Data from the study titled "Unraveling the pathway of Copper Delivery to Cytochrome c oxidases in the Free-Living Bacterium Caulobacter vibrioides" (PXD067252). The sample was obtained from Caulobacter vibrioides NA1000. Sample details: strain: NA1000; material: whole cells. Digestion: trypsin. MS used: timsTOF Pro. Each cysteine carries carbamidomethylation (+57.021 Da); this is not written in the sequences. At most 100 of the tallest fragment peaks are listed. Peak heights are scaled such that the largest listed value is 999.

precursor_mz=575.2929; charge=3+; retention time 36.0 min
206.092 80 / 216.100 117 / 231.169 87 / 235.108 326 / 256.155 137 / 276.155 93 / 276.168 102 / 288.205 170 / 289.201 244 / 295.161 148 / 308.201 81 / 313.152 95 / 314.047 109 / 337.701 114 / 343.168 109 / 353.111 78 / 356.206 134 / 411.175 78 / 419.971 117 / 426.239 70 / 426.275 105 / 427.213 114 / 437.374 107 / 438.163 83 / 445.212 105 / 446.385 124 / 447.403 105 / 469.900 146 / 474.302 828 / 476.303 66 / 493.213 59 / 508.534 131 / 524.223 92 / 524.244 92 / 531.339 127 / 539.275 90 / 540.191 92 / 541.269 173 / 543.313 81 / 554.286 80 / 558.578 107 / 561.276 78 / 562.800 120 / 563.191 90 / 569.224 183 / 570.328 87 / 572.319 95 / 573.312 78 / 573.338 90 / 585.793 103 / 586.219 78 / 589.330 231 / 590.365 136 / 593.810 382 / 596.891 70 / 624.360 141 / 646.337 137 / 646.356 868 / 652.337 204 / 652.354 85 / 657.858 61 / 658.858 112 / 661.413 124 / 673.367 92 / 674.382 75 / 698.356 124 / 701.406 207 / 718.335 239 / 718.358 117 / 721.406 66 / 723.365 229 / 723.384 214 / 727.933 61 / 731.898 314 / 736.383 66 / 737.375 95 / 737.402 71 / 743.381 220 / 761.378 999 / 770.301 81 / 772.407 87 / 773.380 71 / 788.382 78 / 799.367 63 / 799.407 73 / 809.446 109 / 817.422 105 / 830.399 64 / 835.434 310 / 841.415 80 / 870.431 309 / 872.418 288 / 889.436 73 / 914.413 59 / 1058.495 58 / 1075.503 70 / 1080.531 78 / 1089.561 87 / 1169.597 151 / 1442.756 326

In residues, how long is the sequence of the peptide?
A total of 15 residues.

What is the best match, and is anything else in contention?
- DFFKPTVQDGN(+0.98)SVLR, 0.99

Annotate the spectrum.
  235.108 a2
  288.205 y2
  426.239 int(PTVQ)
  426.275 int(KPTV)
  474.302 y4
  589.330 y5
  593.810 y11²⁺
  646.356 y6
  657.858 y12²⁺
  718.358 b6-H2O
  743.381 y7-H2O
  761.378 y7
  817.422 b7-H2O
  835.434 b7
  872.418 y8-NH3
  889.436 y8
  1089.561 y10
  1169.597 y11-NH3

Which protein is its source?
2-oxoglutarate-dependent ethylene/succinate-forming enzyme (CCNA_00200, A0A0H3C4P2), residues 157 to 171.

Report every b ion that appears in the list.
b7.

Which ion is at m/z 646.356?
What appears at m/z 646.356 is y6, namely the last 6 residues (GNSVLR), charge 1+.